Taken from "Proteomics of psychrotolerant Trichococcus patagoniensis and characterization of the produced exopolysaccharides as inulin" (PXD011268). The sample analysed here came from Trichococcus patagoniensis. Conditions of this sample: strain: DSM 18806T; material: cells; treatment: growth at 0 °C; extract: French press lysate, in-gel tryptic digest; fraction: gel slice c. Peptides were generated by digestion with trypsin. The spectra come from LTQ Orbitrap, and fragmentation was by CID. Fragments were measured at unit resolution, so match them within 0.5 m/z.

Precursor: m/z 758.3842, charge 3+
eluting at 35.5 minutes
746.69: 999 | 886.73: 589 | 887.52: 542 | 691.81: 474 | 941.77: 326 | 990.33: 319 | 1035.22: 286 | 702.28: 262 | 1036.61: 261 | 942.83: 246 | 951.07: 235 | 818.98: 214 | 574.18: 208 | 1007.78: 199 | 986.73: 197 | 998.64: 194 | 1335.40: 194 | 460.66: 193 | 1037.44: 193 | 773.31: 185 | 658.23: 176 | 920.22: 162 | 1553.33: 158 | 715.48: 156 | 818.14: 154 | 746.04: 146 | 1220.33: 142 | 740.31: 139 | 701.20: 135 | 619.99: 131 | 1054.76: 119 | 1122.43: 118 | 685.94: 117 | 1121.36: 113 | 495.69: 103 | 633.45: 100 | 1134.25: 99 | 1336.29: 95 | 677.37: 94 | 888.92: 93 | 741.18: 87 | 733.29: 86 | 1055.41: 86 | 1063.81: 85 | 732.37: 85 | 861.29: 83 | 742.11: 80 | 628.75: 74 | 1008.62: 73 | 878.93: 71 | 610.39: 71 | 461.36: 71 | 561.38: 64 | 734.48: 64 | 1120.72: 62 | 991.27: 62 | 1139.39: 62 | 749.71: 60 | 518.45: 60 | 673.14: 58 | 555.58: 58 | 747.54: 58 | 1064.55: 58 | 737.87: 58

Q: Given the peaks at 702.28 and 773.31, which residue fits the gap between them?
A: Measured gap 71.03 versus residue mass 71.04: a match to alanine (A).

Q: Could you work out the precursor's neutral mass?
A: Subtract 1.00728 from the m/z and multiply the result by 3: 2272.131 Da.

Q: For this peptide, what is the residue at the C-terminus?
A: It is lysine (K).

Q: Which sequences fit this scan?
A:
- EATAQHLQEMVDFAKAENIK, firm

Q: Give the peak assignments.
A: 574.18 is y5, 702.28 is y6, 773.31 is y7, 460.66 is y8^2, 518.45 is y9^2, 633.45 is y11^2, 886.73 is y15^2, 951.07 is y16^2, 986.73 is y17^2, 658.23 is y17^3, 691.81 is y18^3, 715.48 is y19^3, 1139.39 is b10, 619.99 is b11^2, 677.37 is b12^2, 1007.78 is b18^2, 733.29 is b7-18, 861.29 is b8-18, 990.33 is b9-18, 1121.36 is b10-18, 1055.41 is b19-17^2 or b19-18^2

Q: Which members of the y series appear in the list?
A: y5, y6, y7, y8, y9, y11, y15, y16, y17, y18 and y19.

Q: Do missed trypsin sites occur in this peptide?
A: Count: 1. Location: after K15.

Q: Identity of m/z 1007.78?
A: m/z 1007.78 is identified as b18^2, representing the first 18 residues (EATAQHLQEMVDFAKAEN), charge 2+.

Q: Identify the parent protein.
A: Zinc transport system substrate-binding protein (C8U37_10214, A0A2T5IQ09), residues 222 to 241.